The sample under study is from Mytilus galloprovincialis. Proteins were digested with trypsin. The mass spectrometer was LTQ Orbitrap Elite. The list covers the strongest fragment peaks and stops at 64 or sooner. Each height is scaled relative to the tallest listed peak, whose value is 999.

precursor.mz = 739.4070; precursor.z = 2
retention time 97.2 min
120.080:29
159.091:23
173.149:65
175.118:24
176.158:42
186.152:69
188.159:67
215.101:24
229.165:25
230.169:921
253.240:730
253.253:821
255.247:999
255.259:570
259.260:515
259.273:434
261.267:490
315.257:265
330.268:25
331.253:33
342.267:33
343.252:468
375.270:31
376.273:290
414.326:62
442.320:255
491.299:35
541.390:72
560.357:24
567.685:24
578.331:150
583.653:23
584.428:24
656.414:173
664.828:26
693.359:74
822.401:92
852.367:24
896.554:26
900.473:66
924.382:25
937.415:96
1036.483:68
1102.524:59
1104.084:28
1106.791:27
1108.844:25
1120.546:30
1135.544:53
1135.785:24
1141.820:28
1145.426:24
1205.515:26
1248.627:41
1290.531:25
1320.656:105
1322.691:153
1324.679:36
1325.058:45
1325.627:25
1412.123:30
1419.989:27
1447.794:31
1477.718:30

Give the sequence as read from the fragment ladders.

Precursor neutral mass is 1476.799 Da (m/z 739.4070, charge state 2+).

The y series is read from the C-terminus and starts from water plus a proton (19.018):
y1 376.273: +357.255 = K(+229.16)
y2 491.299: +115.026 = D
y3 578.331: +87.032 = S
y4 693.359: +115.028 = D
y5 822.401: +129.042 = E
y6 937.415: +115.014 = D
y7 1036.483: +99.068 = V
Gap from the last y ion to MH+: 441.32 = tentatively L/I + V, after taking off the terminal +229.16, order unknown

b series | from N-terminus | start H+ (1.007):
b1 343.252: +342.245 = L/I with the terminal +229.16
b2 442.320: +99.068 = V
b3 541.390: +99.070 = V
b4 656.414: +115.024 = D
b6 900.473: +244.059 = tentatively D + E, order unknown
Gap from the last b ion to MH+ - H2O: 559.32 = an unread stretch

For the matched peptide, (tmt)-LVVDEDSDK(tmt), the calculated mass is 1476.808 Da. These steps cannot tell L from I.

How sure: high
Assignments: 230.169: whole tag | 315.257: a(1) | 343.252: b(1) | 376.273: y(1) | 414.326: a(2) | 442.320: b(2) | 491.299: y(2) | 541.390: b(3) | 578.331: y(3) | 656.414: b(4) | 693.359: y(4) | 822.401: y(5) | 900.473: b(6) | 937.415: y(6) | 1036.483: y(7)